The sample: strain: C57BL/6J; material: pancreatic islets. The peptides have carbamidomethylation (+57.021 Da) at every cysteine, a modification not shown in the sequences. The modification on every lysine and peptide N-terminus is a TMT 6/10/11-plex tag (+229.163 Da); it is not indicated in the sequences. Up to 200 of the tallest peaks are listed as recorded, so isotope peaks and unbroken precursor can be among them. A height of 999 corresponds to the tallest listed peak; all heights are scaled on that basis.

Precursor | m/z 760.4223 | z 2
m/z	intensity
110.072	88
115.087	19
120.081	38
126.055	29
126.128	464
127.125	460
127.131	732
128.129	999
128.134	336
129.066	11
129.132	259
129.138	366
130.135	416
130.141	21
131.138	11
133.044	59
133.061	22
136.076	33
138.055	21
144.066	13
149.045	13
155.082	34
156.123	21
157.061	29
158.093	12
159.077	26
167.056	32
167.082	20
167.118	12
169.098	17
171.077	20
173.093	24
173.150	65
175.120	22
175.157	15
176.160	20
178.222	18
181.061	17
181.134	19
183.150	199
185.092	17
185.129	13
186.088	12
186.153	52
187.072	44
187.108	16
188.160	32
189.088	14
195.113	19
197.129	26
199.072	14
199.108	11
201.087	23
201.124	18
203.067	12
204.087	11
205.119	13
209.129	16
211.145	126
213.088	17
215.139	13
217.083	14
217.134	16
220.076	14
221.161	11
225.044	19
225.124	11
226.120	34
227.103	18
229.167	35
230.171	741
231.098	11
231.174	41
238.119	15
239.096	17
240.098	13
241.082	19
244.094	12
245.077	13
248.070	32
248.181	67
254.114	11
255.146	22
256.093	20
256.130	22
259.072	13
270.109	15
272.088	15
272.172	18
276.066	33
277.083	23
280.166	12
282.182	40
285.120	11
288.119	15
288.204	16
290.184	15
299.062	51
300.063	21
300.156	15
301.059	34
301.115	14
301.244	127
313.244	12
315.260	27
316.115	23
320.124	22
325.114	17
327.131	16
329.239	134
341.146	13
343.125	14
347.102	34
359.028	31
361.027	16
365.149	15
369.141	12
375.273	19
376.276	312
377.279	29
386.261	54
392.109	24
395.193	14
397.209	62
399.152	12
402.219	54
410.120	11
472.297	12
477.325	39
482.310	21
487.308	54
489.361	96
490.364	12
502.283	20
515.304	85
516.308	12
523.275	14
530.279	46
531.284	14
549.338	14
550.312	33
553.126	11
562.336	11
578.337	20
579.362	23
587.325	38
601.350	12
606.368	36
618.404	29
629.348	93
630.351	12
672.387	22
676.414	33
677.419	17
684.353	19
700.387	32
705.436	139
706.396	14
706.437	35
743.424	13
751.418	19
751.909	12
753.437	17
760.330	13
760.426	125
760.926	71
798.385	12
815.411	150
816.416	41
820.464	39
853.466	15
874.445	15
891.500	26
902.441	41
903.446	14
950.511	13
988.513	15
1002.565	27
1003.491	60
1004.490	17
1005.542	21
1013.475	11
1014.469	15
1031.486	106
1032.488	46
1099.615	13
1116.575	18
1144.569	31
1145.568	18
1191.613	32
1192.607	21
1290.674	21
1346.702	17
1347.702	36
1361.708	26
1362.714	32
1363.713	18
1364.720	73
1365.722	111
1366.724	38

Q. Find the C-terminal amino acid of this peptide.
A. Residue: lysine (K).

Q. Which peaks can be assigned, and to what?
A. {"126.128": "reporter", "127.125": "reporter", "127.131": "reporter", "128.129": "reporter", "128.134": "reporter", "129.132": "reporter", "129.138": "reporter", "130.135": "reporter", "130.141": "reporter", "131.138": "reporter", "230.171": "cleaved tag", "231.174": "cleaved tag isotope", "301.115": "GEN internal", "301.244": "a1", "329.239": "b1", "376.276": "y1", "377.279": "y1 isotope", "386.261": "b2", "402.219": "y5-17^2", "487.308": "a3", "489.361": "y2", "490.364": "y2 isotope", "515.304": "b3", "516.308": "b3 isotope", "601.350": "a4", "618.404": "y3", "629.348": "b4", "630.351": "b4 isotope", "672.387": "a5", "700.387": "b5", "705.436": "y4", "706.437": "y4 isotope", "751.418": "parent-18^2", "751.909": "parent-17^2", "760.426": "parent^2", "760.926": "parent^2 isotope", "798.385": "b6-17", "815.411": "b6", "816.416": "b6 isotope", "820.464": "y5", "874.445": "a7", "891.500": "y6", "902.441": "b7", "903.446": "b7 isotope", "988.513": "y7-17", "1003.491": "a8", "1004.490": "a8 isotope", "1005.542": "y7", "1013.475": "b8-18", "1014.469": "b8-17", "1031.486": "b8", "1032.488": "b8 isotope", "1116.575": "y8-18", "1144.569": "b9", "1145.568": "b9 isotope", "1191.613": "y9", "1192.607": "y9 isotope"}

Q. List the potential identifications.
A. VGENADSQ[Deamidated]IK, probability 0.99

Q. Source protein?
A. Histone H1.0 (H1-0, P10922), residues 60 to 69.

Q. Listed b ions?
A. b1, b2, b3, b4, b5, b6, b7, b8 and b9.

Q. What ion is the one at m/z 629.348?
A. mz=629.348; ion=b4; description=the first 4 residues (VGEN), charge 1+